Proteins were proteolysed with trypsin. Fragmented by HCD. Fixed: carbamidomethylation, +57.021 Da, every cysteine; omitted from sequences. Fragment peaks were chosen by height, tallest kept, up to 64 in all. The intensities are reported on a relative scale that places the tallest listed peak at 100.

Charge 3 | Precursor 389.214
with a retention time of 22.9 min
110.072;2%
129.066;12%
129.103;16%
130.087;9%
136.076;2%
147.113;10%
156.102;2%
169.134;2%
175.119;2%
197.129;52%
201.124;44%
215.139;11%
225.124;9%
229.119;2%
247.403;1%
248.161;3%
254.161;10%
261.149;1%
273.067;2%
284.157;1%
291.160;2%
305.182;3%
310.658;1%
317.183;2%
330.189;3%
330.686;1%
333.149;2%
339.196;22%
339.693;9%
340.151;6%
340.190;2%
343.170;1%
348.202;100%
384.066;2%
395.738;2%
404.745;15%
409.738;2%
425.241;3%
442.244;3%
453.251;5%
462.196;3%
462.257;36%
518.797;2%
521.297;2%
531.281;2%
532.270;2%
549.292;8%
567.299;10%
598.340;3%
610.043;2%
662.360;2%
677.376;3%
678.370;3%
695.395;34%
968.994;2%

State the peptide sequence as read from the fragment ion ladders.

The neutral mass calculated from the precursor m/z 389.214 and charge 3+ is 1164.620 Da.

Reading the y ions from the C-terminus, with water plus a proton (19.018) as the start:
y1 147.113: +128.095 = K
y2 248.161: +101.048 = T
y3 305.182: +57.021 = G
y4 442.244: +137.062 = H
y5 598.340: +156.096 = R
y6 695.395: +97.055 = P
Interval from the last y ion to the full peptide (MH+): 470.23 = a stretch that the mass alone does not identify

The steps fix <470.23>PRHGTK, where a mass stands for residues that they leave open.

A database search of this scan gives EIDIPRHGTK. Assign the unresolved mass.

Gap 470.23 -> EIDI (470.238)
The whole peptide comes to 1164.625 Da, against 1164.620 measured.

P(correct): 0.99
Annotation: immonium H (110.072) | y1-H2O (129.103) | y1-NH3 (130.087) | y1 (147.113) | int(ID-CO) (201.124) | a2 (215.139) | b2-H2O (225.124) | int(ID) (229.119) | y2 (248.161) | int(PR) (254.161) | y5-NH3 2+ (291.160) | y3 (305.182) | y6-H2O 2+ (339.196) | y6-NH3 2+ (339.693) | b3-H2O (340.151) | y6 2+ (348.202) | y7-H2O 2+ (395.738) | y7 2+ (404.745) | y4 (442.244) | y8-H2O 2+ (453.251) | y8 2+ (462.257) | y9 2+ (518.797) | int(PRHGT) (549.292) | y5 (598.340) | y6-H2O (677.376) | y6-NH3 (678.370) | y6 (695.395)